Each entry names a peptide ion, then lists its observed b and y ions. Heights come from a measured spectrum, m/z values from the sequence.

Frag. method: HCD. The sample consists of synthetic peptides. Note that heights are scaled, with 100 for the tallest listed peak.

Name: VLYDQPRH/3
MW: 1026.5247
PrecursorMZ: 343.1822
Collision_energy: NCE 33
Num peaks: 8
156.0768 37 y1
213.1598 6 b2
312.1779 11 y2
326.6617 3 y5^2
409.2306 94 y3
537.2892 91 y4
652.3162 100 y5
815.3795 32 y6

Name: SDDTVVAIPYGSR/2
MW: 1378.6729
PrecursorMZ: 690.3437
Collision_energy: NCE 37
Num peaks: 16
175.1190 9 y1
203.0663 19 b2
262.1510 1 y2
318.0932 17 b3
319.1725 3 y3
419.1409 23 b4
482.2358 1 y4
518.2093 7 b5
579.2885 78 y5
617.2777 1 b6
692.3726 28 y6
763.4097 67 y7
862.4781 100 y8
961.5466 20 y9
1062.5942 4 y10
1177.6212 2 y11

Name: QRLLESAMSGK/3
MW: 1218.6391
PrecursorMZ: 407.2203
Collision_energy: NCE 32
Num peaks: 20
143.0871 2 b2^2
147.1128 50 y1
199.6292 4 b3^2
204.1343 49 y2
211.6070 1 y4^2
247.1256 1 y5^2
256.1712 2 b4^2
285.1670 38 b2
291.1663 100 y3
320.6925 2 b5^2
398.2510 54 b3
422.2068 61 y4
493.2439 27 y5
511.3351 44 b4
546.2975 5 y10^2
580.2759 41 y6
640.3777 25 b5
709.3185 6 y7
727.4097 8 b6
798.4468 5 b7

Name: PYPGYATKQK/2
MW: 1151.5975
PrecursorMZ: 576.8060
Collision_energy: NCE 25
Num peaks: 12
147.1128 1 y1
261.1234 47 b2
275.1714 1 y2
446.7480 82 y8^2
528.2797 12 y9^2
575.3511 2 y5
578.2609 1 b5
738.4145 2 y6
795.4359 3 y7
892.4887 100 y8
1006.4993 1 b9
1055.5520 2 y9

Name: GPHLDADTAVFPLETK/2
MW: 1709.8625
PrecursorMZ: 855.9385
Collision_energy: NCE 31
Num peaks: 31
147.1128 7 y1
155.0815 4 b2
248.1605 27 y2
292.1404 58 b3
377.2031 8 y3
405.2245 21 b4
439.7038 2 b9^2
489.2380 4 b10^2
490.2871 6 y4
520.2514 16 b5
587.3399 100 y5
591.2885 10 b6
611.2986 3 b12^2
706.3155 11 b7
734.4083 45 y6
778.9014 36 y14^2
807.3632 6 b8
827.4278 2 y15^2
833.4767 8 y7
878.4003 20 b9
904.5139 8 y8
977.4687 40 b10
1005.5615 17 y9
1120.5885 10 y10
1124.5371 47 b11
1191.6256 13 y11
1306.6525 33 y12
1334.6740 3 b13
1419.7366 16 y13
1463.7166 3 b14
1556.7955 4 y14

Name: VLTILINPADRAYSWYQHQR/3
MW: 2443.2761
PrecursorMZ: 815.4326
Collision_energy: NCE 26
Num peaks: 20
175.1190 5 y1
213.1598 38 b2
314.2074 32 b3
427.2915 16 b4
459.2225 3 y6^2
502.7385 3 y7^2
540.3755 16 b5
568.2950 3 y4
653.4596 5 b6
697.8392 8 y10^2
731.3583 5 y5
839.3976 41 y13^2
896.4191 81 y14^2
917.4377 5 y6
952.9612 100 y15^2
1004.4697 8 y7
1009.5032 100 y16^2
1066.0453 32 y17^2
1116.5691 81 y18^2
1173.1111 5 y19^2

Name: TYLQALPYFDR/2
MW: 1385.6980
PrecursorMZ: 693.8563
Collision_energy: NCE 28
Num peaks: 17
175.1190 6 y1
265.1183 51 b2
290.1459 2 y2
349.1689 3 y5^2
378.2024 13 b3
437.2143 2 y3
505.2587 3 y8^2
506.2609 5 b4
561.8007 5 y9^2
577.2980 12 b5
600.2776 3 y4
690.3821 5 b6
697.3304 100 y5
810.4145 35 y6
881.4516 57 y7
1009.5101 37 y8
1122.5942 24 y9